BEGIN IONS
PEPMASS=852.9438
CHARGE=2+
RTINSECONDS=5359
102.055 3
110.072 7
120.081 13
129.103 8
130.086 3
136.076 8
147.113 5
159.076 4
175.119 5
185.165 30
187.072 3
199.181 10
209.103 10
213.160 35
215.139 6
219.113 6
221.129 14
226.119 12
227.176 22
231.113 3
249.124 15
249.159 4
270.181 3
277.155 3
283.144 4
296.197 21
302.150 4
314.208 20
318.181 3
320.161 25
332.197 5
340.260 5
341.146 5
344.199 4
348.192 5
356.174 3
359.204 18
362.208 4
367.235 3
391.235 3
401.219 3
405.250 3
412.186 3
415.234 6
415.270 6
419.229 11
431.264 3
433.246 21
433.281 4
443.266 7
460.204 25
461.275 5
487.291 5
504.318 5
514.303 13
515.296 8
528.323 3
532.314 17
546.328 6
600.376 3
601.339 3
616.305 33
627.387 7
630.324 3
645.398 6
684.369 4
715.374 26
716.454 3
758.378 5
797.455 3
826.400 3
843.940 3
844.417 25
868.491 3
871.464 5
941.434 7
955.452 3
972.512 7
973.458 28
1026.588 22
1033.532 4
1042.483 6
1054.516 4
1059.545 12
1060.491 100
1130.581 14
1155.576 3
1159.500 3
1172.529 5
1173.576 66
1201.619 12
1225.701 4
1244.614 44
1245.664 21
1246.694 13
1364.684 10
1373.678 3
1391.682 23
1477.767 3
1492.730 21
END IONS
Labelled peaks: 460.204 [y4]; 616.305 [y5 +R]; 715.374 [y6 +V]; 844.417 [y7 +E]; 973.458 [y8 +E]; 1060.491 [y9 +S]; 1173.576 [y10 +L]; 1244.614 [y11 +A]; 1391.682 [y12 +F]; 1492.730 [y13 +T]; 213.160 [b2 +VL]; 314.208 [b3 +T]; 461.275 [b4 +F]; 532.314 [b5 +A]; 645.398 [b6 +L]; 102.055 [y1-H2O]; 826.400 [y7-H2O]; 955.452 [y8-H2O]; 1042.483 [y9-H2O]; 1155.576 [y10-H2O]; 1373.678 [y12-H2O]; 296.197 [b3-H2O]; 443.266 [b4-H2O]; 514.303 [b5-H2O]; 627.387 [b6-H2O]; 972.512 [b9-H2O]; 185.165 [a2]; 433.281 [a4]; 504.318 [a5]; 843.940 [precursor-H2O^2]; 215.139 [internal LT]; 219.113 [internal FA]; 221.129 [internal TF-CO]; 226.119 [internal PQ]; 231.113 [internal TF-H2O]; 249.124 [internal TF]; 302.150 [internal TFA-H2O]; 320.161 [internal TFA]; 332.197 [internal FAL]; 341.146 [internal PQD]; 344.199 [internal LTF-H2O]; 362.208 [internal LTF]; 419.229 [internal FALS]; 433.246 [internal LTFA]; 120.081 [immonium F]
Best candidate: VLTFALSEEVRPQDT, 99%
Molecular formula: C75H121N19O26
Monoisotopic mass: 1703.8730 Da
Explained intensity: 68%
Source protein: Puromycin-sensitive aminopeptidase (NPEPPS, P55786)
Protein positions: 795-809
Precursor neutral mass: 1703.873 Da

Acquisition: This sample is of Homo sapiens origin. Fragmentation: HCD.